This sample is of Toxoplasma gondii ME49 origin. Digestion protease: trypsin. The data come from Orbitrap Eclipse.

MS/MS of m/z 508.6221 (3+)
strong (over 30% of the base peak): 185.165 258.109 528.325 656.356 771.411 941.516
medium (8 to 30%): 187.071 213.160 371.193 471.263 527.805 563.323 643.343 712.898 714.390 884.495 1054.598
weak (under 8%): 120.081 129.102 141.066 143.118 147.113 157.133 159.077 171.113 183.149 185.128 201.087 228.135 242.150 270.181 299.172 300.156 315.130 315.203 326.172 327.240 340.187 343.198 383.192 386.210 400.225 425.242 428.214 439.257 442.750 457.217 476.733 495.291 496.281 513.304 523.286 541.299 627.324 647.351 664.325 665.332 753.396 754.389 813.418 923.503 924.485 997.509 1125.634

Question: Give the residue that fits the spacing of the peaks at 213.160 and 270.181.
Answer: Gap of 57.021 observed, consistent with residue mass 57.021 for glycine (G).

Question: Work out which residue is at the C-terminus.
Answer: Residue: lysine (K).

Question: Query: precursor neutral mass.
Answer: A neutral mass of 1522.844 Da follows from (m/z − 1.00728) × 3.

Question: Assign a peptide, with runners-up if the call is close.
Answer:
1) VLGEALGLGADGRPAK | very strong, 99%

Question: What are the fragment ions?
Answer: y1+ = 147.113 | y3+ = 315.203 | y5+ = 528.325 | y7+ = 714.390 | y8+ = 771.411 | y8++ = 386.210 | y9+ = 884.495 | y9++ = 442.750 | y10+ = 941.516 | y10++ = 471.263 | y11+ = 1054.598 | y11++ = 527.805 | y12+ = 1125.634 | y12++ = 563.323 | y14++ = 656.356 | y15++ = 712.898 | b2+ = 213.160 | b3+ = 270.181 | y1-H2O+ = 129.102 | y8-H2O+ = 753.396 | y8-NH3+ = 754.389 | y10-H2O+ = 923.503 | y10-NH3+ = 924.485 | y14-H2O++ = 647.351 | a2+ = 185.165 | int(LG-CO) = 143.118 | int(AL-CO) = 157.133 | int(GE-CO) = 159.077 | int(LG) = 171.113 | int(AL) = 185.128 | int(GE) = 187.071 | int(EA) = 201.087 | int(GLG) = 228.135 | int(ALG) = 242.150 | int(GEA) = 258.109 | int(GLGA) = 299.172 | int(LGE) = 300.156 | int(LGEA) = 371.193

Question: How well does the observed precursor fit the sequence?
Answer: Compared with the calculated m/z (508.6229), the error amounts to -1.5 ppm.